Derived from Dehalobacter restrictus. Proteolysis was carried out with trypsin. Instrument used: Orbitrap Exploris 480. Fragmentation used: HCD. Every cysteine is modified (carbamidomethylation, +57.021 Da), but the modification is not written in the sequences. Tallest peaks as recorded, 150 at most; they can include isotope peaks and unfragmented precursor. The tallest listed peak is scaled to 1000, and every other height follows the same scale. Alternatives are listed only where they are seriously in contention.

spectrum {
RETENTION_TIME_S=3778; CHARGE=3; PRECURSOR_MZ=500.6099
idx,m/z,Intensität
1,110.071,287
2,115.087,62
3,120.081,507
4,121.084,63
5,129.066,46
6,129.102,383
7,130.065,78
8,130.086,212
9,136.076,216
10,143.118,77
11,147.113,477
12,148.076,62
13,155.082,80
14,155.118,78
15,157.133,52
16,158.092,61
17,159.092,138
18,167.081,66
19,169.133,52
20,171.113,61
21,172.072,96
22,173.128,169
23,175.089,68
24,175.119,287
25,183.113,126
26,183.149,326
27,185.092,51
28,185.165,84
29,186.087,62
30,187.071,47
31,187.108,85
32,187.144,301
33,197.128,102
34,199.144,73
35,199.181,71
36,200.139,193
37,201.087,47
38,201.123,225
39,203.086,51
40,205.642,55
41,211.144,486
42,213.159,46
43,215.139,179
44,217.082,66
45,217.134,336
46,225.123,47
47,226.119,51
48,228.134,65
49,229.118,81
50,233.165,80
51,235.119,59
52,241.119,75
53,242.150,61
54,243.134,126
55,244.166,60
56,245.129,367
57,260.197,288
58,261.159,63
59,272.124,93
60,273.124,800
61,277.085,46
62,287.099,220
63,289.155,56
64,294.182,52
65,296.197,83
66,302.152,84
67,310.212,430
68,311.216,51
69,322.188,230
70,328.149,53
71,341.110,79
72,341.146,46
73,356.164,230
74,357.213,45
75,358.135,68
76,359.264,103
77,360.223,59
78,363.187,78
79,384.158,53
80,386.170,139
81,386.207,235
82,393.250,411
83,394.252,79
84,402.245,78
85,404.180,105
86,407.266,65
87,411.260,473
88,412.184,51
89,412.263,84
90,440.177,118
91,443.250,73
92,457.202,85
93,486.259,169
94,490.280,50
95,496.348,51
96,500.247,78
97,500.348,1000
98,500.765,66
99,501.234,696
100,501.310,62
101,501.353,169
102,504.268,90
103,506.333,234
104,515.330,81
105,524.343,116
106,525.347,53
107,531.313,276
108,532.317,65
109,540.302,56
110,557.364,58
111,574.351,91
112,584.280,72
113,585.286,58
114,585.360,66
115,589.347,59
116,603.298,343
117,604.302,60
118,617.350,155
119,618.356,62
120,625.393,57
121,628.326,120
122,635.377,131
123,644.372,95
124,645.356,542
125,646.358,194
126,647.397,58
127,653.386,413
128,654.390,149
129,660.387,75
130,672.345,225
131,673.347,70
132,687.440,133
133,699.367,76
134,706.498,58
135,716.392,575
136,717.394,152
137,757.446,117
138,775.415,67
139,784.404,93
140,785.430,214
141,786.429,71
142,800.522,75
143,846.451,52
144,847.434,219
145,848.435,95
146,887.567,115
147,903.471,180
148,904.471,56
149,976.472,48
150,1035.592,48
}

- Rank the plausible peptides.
    PIVTIEMANGDVIK (prob. 99%)

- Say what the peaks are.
  129.10: y1-H2O
130.09: y1-NH3
147.11: y1
183.15: a2
211.14: b2
260.20: y2
272.12: int GDV
287.10: int NGD
310.21: b3
311.22: b3 M+1
358.14: int ANGD
359.26: y3
386.17: int NGDV
393.25: b4-H2O
394.25: b4-H2O M+1
411.26: b4
412.26: b4 M+1
443.25: int VTIE
496.35: a5
506.33: b5-H2O
524.34: b5
525.35: b5 M+1
531.31: y5
532.32: y5 M+1
625.39: a6
628.33: y6-NH3
635.38: b6-H2O
645.36: y6
646.36: y6 M+1
653.39: b6
654.39: b6 M+1
699.37: y7-NH3
716.39: y7
717.39: y7 M+1
847.43: y8
848.44: y8 M+1
976.47: y9

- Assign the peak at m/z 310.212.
  The peak at m/z 310.212 is the ion b3, which here means the first 3 residues (PIV), charge 1+.

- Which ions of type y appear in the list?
  y1, y2, y3, y5, y6, y7, y8 and y9.

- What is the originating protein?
  Peptidyl-prolyl cis-trans isomerase (GQ588_03165, A0A857DGW0), residues 4 to 17.

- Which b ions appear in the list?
  b2, b3, b4, b5 and b6.